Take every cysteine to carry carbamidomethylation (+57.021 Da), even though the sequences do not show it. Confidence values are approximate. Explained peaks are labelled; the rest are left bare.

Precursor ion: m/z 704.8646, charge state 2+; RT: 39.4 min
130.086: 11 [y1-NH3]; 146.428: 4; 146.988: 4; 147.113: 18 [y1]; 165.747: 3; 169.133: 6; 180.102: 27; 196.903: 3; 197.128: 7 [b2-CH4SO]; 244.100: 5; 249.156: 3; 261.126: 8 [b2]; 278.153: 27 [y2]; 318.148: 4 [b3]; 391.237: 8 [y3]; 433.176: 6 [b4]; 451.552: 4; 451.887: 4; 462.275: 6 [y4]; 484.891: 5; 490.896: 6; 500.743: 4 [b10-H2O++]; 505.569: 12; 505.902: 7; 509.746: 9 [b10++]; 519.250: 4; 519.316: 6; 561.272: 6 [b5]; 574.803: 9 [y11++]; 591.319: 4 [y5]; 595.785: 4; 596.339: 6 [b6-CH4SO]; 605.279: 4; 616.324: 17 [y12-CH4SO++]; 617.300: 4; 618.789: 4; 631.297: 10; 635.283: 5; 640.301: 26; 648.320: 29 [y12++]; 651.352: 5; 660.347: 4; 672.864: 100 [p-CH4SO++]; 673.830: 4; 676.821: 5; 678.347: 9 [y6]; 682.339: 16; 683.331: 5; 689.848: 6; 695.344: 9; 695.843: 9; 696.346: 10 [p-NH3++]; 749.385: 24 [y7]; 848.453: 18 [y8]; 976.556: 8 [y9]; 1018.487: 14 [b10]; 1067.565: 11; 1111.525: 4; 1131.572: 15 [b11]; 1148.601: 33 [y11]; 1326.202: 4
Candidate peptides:
1. IM(ox)GDKVASEALMK: firm
Modified residues: oxidation on M2 | Molecular formula: C59H105N15O20S2 | Precursor error: +3.2 ppm | Taxon: Mus musculus

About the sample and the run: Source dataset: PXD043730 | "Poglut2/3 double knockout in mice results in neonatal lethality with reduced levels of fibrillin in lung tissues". Organism of origin: Mus musculus. The protease here was trypsin. Peptides were fragmented with HCD and the spectra were recorded on Q Exactive.